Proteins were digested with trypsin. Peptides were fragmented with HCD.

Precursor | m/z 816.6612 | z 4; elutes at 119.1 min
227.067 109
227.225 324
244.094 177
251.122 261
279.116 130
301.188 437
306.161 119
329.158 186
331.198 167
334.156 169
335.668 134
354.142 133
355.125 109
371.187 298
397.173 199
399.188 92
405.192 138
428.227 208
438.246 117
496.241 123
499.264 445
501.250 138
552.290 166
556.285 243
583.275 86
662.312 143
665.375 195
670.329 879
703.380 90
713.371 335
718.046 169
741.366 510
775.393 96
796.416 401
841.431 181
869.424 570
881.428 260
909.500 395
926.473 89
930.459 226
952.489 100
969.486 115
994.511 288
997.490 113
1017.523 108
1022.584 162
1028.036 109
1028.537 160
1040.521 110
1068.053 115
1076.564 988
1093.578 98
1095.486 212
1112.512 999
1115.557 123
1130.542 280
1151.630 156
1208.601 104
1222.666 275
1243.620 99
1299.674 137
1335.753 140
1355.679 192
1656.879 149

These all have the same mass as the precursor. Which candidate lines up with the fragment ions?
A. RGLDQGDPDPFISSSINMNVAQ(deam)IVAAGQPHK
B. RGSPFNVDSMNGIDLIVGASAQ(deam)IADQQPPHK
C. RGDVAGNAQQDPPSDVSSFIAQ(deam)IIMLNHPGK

C

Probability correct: 0.99
Marked peaks:
244.09  int QD
301.19  y3
329.16  b3
335.67  b7++
371.19  b8++
397.17  int DPPS
399.19  int PSDV
428.23  b4
438.25  y4
496.24  int PPSDV
499.26  b5
552.29  y5
556.29  b6
583.28  int PPSDVS
665.38  y6
670.33  b7
713.37  a8
718.05  y20+++
741.37  b8
796.42  y7
841.43  a9
869.42  b9
909.50  y8
969.49  a10
997.49  b10
1022.58  y9
1028.04  y19++
1028.54  y19++ isotope
1068.05  y20-NH3++
1076.56  y20++
1095.49  b11-NH3
1112.51  b11
1151.63  y10
1222.67  y11
1335.75  y12
1656.88  y15